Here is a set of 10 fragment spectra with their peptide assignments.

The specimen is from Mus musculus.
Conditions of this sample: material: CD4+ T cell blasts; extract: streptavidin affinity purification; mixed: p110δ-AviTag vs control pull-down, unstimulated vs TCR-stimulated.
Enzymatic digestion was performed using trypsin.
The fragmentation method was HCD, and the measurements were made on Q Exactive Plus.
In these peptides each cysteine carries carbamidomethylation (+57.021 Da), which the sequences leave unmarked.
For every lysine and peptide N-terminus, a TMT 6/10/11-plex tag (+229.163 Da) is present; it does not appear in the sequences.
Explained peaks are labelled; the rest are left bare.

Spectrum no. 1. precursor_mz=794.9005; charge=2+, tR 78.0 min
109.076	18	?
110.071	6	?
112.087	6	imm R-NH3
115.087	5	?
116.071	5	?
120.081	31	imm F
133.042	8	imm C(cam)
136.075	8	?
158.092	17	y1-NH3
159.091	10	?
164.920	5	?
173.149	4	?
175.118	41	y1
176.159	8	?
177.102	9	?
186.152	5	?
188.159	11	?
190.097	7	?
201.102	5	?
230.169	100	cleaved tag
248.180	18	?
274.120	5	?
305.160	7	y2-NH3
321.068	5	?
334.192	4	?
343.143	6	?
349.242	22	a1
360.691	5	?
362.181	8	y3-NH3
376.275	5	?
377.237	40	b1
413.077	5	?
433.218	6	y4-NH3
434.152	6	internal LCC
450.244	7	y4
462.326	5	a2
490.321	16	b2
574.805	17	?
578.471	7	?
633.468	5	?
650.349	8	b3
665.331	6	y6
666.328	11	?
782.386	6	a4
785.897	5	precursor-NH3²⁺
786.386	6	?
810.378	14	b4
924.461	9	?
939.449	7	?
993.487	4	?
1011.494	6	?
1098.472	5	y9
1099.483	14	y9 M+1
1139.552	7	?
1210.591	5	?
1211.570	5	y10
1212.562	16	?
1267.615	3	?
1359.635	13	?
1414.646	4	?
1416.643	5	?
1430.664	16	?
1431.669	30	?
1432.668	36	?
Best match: FLCCLSQAGFR as its M+1 isotope [high]
Share of listed intensity explained: 51%
Source protein: tRNA (guanine(27)-N(2))-dimethyltransferase (Trmt1l, A2RSY6)
Organism: Mus musculus
Measured neutral mass: 1587.786 Da (M+1 peak)

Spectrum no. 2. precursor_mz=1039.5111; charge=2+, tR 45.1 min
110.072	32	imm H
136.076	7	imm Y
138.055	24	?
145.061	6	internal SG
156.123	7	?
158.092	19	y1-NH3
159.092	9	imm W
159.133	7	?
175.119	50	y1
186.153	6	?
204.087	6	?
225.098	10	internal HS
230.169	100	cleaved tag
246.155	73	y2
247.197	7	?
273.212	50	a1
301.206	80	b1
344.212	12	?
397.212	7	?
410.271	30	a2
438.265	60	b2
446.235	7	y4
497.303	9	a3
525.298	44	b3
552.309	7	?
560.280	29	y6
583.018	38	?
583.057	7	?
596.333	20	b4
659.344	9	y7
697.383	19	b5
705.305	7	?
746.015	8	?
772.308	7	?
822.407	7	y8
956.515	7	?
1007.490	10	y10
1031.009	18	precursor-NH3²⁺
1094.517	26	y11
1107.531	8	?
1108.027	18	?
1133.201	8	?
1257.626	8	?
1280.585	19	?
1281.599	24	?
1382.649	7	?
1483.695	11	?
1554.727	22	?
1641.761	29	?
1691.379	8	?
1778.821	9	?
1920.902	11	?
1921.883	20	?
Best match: AHSATTWSGQYVGGAEAR [high]
Mass error: -5.0 ppm
Share of listed intensity explained: 67%
Source protein: Streptavidin (P22629)
Organism: Streptomyces avidinii
Measured neutral mass: 2077.008 Da

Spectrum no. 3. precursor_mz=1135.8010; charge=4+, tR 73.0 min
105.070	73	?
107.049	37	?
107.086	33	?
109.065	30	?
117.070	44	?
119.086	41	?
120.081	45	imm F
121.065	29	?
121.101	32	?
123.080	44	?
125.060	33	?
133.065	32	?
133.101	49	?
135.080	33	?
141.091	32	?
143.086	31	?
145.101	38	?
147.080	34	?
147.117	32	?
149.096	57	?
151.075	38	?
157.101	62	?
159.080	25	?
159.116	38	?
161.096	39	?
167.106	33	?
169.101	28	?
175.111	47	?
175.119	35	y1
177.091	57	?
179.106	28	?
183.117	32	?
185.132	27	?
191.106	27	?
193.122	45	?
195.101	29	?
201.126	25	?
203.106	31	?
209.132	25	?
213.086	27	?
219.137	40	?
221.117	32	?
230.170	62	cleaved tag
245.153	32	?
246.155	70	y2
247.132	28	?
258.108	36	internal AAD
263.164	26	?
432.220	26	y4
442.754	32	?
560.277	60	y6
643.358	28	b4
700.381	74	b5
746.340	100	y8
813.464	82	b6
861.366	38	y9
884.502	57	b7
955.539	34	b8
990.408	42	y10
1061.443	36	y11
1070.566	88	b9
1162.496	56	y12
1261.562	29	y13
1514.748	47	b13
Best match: IGNEGLAADLTDDPDTEEALKEFDFLVTAEDGEGAGEAR as its M+1 isotope [fairly high]
Share of listed intensity explained: 40%
Source protein: Striatin-3 (Strn3, Q9ERG2)
Organism: Mus musculus
Measured neutral mass: 4539.175 Da (M+1 peak)

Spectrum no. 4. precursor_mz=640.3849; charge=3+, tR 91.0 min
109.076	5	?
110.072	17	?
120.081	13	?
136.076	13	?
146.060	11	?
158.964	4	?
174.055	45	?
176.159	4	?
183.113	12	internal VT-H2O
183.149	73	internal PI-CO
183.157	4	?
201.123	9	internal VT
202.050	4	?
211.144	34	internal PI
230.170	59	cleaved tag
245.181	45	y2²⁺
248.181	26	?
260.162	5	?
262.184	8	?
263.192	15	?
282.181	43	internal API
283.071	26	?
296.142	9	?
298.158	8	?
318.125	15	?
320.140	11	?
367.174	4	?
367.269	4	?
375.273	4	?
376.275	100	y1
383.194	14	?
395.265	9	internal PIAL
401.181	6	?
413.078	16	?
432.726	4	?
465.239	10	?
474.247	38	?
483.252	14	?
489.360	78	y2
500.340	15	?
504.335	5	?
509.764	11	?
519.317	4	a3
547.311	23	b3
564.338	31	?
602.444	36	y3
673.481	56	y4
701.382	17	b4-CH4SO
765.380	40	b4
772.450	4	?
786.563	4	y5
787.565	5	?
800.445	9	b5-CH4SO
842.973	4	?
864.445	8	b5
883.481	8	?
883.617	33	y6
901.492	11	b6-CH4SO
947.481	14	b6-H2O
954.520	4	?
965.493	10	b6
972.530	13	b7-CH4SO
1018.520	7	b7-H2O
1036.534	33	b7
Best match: M(+15.99)GLW(+31.99)VTAPIALLK [fairly high]
Mass error: -2.0 ppm
Share of listed intensity explained: 64%
Source protein: CDP-diacylglycerol--inositol 3-phosphatidyltransferase (Cdipt, Q8VDP6)
Organism: Mus musculus
Measured neutral mass: 1918.133 Da

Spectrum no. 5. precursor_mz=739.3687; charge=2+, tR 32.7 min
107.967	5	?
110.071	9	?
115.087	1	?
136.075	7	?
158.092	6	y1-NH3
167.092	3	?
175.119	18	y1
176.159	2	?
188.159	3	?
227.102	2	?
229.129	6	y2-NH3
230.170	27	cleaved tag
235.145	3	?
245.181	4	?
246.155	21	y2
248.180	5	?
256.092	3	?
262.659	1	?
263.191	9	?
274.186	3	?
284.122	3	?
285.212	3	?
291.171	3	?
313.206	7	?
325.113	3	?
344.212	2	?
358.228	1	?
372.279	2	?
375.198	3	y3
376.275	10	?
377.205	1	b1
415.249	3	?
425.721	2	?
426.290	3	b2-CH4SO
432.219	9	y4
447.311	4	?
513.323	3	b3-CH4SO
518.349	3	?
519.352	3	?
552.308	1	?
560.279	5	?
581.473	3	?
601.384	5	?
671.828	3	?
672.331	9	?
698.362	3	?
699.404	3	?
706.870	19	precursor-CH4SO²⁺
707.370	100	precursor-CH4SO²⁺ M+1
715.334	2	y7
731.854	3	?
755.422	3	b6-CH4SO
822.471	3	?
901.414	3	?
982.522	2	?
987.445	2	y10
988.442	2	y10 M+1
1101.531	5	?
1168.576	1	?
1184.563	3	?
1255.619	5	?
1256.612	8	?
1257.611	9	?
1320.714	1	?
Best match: M(+15.99)LSGQGPEGEAR as its M+1 isotope [high]
Share of listed intensity explained: 55%
Source protein: Chromatin assembly factor 1 subunit B (Chaf1b, Q9D0N7)
Organism: Mus musculus
Measured neutral mass: 1476.723 Da (M+1 peak)

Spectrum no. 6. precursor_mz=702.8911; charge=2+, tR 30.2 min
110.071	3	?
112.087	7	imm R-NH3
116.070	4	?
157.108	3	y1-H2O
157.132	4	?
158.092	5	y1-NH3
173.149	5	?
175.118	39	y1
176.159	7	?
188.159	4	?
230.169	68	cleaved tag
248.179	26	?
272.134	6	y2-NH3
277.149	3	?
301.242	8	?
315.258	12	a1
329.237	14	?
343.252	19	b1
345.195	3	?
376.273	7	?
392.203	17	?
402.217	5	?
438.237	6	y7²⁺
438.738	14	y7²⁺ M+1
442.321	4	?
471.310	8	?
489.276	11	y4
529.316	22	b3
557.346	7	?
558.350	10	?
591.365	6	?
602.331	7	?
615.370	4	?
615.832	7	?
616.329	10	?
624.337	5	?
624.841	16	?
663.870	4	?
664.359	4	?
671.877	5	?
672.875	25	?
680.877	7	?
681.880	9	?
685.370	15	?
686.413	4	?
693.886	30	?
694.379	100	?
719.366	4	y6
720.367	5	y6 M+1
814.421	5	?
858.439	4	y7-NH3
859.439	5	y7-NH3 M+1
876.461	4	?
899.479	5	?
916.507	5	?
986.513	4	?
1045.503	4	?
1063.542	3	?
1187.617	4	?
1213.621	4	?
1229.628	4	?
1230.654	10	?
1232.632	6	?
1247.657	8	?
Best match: LADRTESLNR as its M+1 isotope [high]
Share of listed intensity explained: 33%
Source protein: Lymphocyte-specific protein 1 (Lsp1, P19973)
Organism: Mus musculus
Measured neutral mass: 1403.768 Da (M+1 peak)

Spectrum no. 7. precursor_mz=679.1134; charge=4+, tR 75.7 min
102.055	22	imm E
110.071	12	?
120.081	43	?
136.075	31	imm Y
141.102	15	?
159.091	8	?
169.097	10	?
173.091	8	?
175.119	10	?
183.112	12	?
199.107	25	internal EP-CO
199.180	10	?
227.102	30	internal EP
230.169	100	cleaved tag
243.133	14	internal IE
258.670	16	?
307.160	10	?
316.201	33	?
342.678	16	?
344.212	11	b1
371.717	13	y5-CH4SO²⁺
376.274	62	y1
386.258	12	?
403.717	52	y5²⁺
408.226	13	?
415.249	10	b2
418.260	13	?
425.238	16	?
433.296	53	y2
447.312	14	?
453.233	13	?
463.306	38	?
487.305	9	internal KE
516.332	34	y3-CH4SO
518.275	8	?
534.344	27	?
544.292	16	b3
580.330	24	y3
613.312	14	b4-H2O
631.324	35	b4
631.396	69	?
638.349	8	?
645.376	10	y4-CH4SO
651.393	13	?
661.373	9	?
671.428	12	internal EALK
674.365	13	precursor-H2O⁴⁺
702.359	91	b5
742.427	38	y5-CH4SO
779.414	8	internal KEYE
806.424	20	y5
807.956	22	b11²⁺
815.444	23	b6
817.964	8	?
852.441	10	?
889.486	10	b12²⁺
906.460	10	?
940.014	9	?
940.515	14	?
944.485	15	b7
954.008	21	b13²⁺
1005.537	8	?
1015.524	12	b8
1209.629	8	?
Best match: NAESAIEALKEYEPEM(+15.99)GK as its M+1 isotope [high]
Share of listed intensity explained: 62%
Source protein: Sarcoplasmic/endoplasmic reticulum calcium ATPase 3 (Atp2a3, Q64518)
Organism: Mus musculus
Measured neutral mass: 2712.424 Da (M+1 peak)

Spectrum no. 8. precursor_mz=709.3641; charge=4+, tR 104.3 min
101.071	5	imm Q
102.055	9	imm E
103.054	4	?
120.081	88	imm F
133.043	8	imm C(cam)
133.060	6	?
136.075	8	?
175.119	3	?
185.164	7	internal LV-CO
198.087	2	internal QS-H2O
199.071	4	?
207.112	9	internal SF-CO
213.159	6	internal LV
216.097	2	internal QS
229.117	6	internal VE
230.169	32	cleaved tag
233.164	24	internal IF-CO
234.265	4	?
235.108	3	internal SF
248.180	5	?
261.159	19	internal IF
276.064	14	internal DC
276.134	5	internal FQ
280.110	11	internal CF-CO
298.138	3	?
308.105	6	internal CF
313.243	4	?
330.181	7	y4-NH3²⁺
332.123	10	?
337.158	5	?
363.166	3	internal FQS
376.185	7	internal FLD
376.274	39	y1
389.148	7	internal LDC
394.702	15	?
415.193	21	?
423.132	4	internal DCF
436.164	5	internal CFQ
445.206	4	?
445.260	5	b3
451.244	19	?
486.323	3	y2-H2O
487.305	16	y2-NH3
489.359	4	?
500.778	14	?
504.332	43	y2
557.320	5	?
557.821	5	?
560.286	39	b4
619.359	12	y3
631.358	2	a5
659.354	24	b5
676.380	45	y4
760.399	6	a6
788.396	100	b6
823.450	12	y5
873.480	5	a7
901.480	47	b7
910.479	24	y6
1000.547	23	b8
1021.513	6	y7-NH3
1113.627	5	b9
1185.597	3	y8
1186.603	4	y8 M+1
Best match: GGTDVELVIFLDCFQSFGDQK as its M+1 isotope [fairly high]
Share of listed intensity explained: 84%
Source protein: 2'-5'-oligoadenylate synthase 3 (Oas3, Q8VI93)
Organism: Mus musculus
Measured neutral mass: 2833.427 Da (M+1 peak)

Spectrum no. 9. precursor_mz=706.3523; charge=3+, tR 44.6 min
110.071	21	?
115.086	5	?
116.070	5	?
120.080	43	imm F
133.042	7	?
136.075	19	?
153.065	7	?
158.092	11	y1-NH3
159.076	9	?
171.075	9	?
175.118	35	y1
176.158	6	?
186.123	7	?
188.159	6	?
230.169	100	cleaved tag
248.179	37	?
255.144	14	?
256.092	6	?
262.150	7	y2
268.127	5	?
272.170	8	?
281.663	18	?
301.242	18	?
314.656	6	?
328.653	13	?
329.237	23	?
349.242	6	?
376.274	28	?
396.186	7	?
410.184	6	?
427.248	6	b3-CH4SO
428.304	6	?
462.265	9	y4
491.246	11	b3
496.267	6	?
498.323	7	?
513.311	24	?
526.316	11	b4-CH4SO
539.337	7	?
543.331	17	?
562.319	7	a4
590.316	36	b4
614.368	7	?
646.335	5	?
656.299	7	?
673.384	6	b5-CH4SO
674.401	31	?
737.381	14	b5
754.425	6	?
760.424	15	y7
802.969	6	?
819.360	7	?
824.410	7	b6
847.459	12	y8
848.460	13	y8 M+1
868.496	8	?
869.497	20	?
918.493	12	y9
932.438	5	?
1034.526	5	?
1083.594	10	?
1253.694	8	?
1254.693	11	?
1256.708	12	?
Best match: GM(+15.99)GVFSTGTDASGIQSLSR as its M+1 isotope [high]
Share of listed intensity explained: 41%
Source protein: INO80 complex subunit D (Ino80d, Q66JY2)
Organism: Mus musculus
Measured neutral mass: 2116.035 Da (M+1 peak)

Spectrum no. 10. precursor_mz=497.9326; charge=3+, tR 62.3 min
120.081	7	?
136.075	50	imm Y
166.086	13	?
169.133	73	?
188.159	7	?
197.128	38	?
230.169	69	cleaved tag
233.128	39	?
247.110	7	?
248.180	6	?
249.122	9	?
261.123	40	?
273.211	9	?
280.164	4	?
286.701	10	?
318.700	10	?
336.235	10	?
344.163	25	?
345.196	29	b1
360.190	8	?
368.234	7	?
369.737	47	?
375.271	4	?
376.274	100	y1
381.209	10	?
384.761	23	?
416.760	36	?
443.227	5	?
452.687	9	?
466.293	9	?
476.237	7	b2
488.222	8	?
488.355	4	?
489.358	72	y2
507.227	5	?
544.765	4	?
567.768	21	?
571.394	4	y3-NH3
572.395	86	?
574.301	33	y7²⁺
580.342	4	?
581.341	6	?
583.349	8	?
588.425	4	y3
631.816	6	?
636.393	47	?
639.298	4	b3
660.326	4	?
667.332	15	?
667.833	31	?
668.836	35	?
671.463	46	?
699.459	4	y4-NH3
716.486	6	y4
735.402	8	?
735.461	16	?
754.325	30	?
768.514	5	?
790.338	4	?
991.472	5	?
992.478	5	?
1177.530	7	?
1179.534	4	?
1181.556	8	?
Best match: DMYDQVLK and a sodium ion in place of a proton (+21.982 Da), position not fixed by the fragments [fairly high]
Source protein: Acetyl-CoA carboxylase 1 (Acaca, Q5SWU9)
Organism: Mus musculus
Measured neutral mass: 1490.776 Da